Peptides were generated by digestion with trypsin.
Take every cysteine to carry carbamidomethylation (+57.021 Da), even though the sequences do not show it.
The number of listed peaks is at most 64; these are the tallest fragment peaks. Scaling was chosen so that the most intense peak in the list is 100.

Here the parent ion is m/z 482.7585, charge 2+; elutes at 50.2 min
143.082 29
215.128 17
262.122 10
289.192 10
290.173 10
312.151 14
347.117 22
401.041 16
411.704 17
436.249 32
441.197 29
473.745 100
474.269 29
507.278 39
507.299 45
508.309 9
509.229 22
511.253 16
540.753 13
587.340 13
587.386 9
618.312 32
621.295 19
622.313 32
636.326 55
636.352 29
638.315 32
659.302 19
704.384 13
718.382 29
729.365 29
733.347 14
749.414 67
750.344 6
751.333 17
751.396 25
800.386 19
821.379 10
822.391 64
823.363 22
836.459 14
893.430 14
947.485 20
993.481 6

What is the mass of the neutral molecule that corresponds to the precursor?
In daltons, 963.502, from (m/z − 1.00728) × 2.

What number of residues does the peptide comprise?
It has 9 residues.

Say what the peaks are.
* 289.192 = y3
* 436.249 = y4
* 507.299 = y5
* 636.326 = y6
* 749.414 = y7
* 836.459 = y8
* 312.151 = b3-NH3
* 441.197 = b4-NH3
* 511.253 = b5-H2O
* 659.302 = b6-NH3
* 729.365 = b7-H2O
* 800.386 = b8-H2O
* 473.745 = precursor-H2O(2+)
* 143.082 = internal AA

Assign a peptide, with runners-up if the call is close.
QSLEAFAAK
P(correct): 0.99
Alternative assignments: none found

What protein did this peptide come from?
Vacuolar-sorting protein SNF8 (D915_002910, A0A4E0RFJ3), residues 44 to 52.

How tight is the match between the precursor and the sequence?
Calc. m/z 482.7585, error -0.1 ppm.

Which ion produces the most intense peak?
For m/z 473.745, the assignment is precursor-H2O(2+): the whole peptide after loss of water.

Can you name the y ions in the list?
y3, y4, y5, y6, y7 and y8.